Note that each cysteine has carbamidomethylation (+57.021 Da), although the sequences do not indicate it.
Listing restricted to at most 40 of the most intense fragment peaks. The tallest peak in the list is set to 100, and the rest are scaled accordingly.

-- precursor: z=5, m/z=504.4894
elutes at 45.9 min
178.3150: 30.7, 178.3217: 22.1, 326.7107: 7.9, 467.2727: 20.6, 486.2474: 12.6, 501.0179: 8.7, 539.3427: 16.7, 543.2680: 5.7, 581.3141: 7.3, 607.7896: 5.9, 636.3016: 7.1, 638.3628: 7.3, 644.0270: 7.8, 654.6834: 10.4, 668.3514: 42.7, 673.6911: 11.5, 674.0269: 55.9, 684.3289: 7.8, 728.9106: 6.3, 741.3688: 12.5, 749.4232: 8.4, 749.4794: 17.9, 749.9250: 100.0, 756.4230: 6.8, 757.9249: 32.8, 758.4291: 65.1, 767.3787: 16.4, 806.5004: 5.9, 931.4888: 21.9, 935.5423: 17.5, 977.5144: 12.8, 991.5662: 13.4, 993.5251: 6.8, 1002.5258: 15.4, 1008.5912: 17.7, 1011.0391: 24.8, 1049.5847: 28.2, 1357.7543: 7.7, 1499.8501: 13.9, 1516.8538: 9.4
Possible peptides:
1. VQHPNGNKEKNVPLPVIAELPPK | toss-up, 60%
Measured neutral mass: 2517.411 Da
Fragment assignments: z17++ = 935.5423, z6+ = 638.3628

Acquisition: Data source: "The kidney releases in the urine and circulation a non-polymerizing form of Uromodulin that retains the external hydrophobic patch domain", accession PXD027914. Organism: Homo sapiens. Sample details: method: Orbitrap Fusion Lumos, trypsin digest, EThcD. Proteins were subjected to digestion with trypsin. MS2 fragmentation method: EThcD.